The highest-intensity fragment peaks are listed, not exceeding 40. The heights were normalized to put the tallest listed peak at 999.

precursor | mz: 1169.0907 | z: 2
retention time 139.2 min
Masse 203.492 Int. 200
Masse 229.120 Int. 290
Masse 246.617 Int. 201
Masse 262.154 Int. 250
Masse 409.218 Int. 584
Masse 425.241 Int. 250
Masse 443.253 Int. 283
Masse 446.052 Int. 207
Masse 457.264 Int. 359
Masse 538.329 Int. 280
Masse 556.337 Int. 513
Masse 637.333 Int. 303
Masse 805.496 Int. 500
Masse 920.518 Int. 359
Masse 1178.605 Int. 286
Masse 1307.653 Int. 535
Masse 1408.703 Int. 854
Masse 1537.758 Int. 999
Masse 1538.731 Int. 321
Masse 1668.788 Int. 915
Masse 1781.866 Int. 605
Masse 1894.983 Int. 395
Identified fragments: {"int(DL)": 229.12, "y2": 262.15, "y3": 409.22, "b4-H2O": 425.24, "b4": 443.25, "b5-H2O": 538.33, "b5": 556.34, "y7": 805.50, "y8": 920.52, "y10": 1178.61, "y11": 1307.65, "y12": 1408.70, "y13": 1537.76, "y14": 1668.79, "y15": 1781.87, "y16": 1894.98}
Top hit: VLTELLMETEEEDLGLIFSR (secure)
Modified residues: none
Mass error: -6.5 ppm
Bonds covered: 11 of 19
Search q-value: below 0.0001
Order not shown by the fragments: V1-E4, L14-I17, S19-R20

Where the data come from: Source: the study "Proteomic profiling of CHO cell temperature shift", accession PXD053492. The analysed material came from Cricetulus griseus. Sample details: strain: CHO-K1 (monoclonal antibody producing); material: cells; medium: SFM-II; treatment: temperature shift to 31 °C. Cleavage enzyme: trypsin. Fragmentation was carried out by HCD, with Orbitrap Eclipse as the instrument.